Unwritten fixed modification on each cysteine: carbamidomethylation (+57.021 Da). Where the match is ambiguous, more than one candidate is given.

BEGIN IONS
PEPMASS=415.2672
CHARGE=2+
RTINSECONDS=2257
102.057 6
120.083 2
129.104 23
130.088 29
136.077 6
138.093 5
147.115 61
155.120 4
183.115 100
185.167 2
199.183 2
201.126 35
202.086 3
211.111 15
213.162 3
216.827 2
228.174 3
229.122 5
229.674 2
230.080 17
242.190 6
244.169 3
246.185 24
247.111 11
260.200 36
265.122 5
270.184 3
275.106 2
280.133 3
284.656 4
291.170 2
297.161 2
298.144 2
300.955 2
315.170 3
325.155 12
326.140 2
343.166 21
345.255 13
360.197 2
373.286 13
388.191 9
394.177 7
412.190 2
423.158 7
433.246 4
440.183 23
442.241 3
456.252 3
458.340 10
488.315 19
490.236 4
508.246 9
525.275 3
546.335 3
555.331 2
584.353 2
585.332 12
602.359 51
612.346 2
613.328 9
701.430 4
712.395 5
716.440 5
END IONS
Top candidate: LSGGVAVVK (good, 85%) / IGIIAASGK (speculative, 10%)
Another sequence also explains some of the peaks.
Mods: none; Elemental formula: C37H68N10O11; Mass error: +15.6 ppm; Explained intensity: 44%; Order not shown by the fragments: V5-A6
Peak assignments (best match): 147.115 = y1; 246.185 = y2; 345.255 = y3; 716.440 = y8; 201.126 = b2; 315.170 = b4; 584.353 = b7; 129.104 = y1-H2O; 130.088 = y1-NH3; 228.174 = y2-H2O; 183.115 = b2-H2O; 297.161 = b4-H2O; 202.086 = SGG internal; 270.184 = VAV internal
Apparently also in the isolation window: EVNDILK/2 at m/z 415.74, with 229.122 = b2; 260.200 = y2; 343.166 = b3; 373.286 = y3; 488.315 = y4; 602.359 = y5; 701.430 = y6

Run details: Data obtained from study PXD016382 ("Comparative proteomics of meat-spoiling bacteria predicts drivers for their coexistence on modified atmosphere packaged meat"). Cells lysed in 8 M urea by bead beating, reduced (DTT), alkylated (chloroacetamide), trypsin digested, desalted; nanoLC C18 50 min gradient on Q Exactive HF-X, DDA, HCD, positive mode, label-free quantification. Sample conditions: material: bacterial cells; medium: meat simulation medium; time: exponential growth phase. Digest: trypsin. MS/MS on Q Exactive HF-X, fragmentation by HCD.